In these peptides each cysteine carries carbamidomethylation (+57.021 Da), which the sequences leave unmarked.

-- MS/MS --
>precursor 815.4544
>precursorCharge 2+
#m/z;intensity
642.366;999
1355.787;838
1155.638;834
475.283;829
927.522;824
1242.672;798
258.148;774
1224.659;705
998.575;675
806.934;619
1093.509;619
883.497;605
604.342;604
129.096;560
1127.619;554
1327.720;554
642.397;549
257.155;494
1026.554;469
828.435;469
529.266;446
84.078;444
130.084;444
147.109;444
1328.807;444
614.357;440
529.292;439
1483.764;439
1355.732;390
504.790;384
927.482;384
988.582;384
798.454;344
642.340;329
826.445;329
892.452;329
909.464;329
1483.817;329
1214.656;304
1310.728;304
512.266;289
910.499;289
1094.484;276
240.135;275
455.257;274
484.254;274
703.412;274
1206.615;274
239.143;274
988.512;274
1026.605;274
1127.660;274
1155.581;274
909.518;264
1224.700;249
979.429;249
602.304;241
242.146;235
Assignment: RSVGELPSTVESLQK (confidence 99%)
Modifications: none | Chemical formula: C69H120N20O25 | Matched intensity: 34% | Cleavages seen: 8 of 14 | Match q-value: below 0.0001 | Source protein: Cytoskeleton-associated protein 4 (CKAP4, Q07065) | Location: 491-505 | Protein's organism: Homo sapiens | Precursor neutral mass: 1628.894 Da
Peaks accounted for:
130.08	y1-NH3
258.15	y2-NH3
475.28	y4
529.27	b5
604.34	y5
614.36	a6
642.37	b6
703.41	y6
806.93	prec-NH3^2+
826.45	b8
909.46	b9-H2O
927.48	b9
988.51	y9
1026.55	b10
1155.58	b11
1327.72	a13
1355.73	b13
1483.76	b14

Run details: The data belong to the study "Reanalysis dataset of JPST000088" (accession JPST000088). Organism: Homo sapiens. Human dermal fibroblast proteome digested, analysed without prefractionation on a two-meter-long monolithic silica C18 capillary column coupled to a TripleTOF 5600; searched with ProteinPilot, X!Tandem and Comet at 1% FDR. Digestion of the proteins employed trypsin. The instrument in this experiment was TripleTOF 5600.